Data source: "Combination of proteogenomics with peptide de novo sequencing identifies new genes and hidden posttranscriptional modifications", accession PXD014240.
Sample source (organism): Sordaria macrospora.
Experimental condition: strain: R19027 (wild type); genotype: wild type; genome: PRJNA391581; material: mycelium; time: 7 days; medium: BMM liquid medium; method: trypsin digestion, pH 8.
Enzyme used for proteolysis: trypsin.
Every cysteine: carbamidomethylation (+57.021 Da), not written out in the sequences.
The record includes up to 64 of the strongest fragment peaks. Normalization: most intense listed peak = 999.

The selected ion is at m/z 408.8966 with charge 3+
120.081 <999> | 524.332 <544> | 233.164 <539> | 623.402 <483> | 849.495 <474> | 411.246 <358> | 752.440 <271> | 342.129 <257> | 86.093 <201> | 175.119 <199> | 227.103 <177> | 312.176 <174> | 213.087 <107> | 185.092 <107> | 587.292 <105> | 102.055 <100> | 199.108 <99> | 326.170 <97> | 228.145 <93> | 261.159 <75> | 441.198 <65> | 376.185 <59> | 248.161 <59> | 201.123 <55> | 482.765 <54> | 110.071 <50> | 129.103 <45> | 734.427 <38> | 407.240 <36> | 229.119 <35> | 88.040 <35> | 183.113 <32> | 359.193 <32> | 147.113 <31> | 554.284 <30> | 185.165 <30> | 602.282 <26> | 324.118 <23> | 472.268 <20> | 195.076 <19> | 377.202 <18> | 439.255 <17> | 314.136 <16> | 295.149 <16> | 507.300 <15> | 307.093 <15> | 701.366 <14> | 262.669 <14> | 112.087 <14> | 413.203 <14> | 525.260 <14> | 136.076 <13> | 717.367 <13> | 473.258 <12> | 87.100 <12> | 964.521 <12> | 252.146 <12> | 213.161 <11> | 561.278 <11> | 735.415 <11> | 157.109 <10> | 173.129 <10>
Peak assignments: 175.119 (y1), 312.176 (y2), 411.246 (y3), 524.332 (y4), 262.669 (y4++), 623.402 (y5), 752.440 (y6), 849.495 (y7), 964.521 (y8), 482.765 (y8++), 261.159 (b2), 376.185 (b3), 602.282 (b5), 157.109 (y1-H2O), 295.149 (y2-NH3), 507.300 (y4-NH3), 734.427 (y6-H2O), 735.415 (y6-NH3), 233.164 (a2), 185.092 (int DP-CO), 185.165 (int VL-CO), 199.108 (int PE-CO), 201.123 (int ID-CO), 213.087 (int DP), 213.161 (int VL), 227.103 (int PE), 229.119 (int ID), 324.118 (int DPE-H2O), 326.170 (int IDP), 342.129 (int DPE), 439.255 (int PEVL), 441.198 (int DPEV), 88.040 (immonium D), 102.055 (immonium E), 110.071 (immonium H), 112.087 (immonium R-NH3), 120.081 (immonium F)
ID: FIDPEVLVHR - 99%
Mods: none
Precursor error: +1.4 ppm
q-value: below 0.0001
Species: Sordaria macrospora
Measured neutral mass: 1223.668 Da
Residues whose order the peaks leave open: F1-I2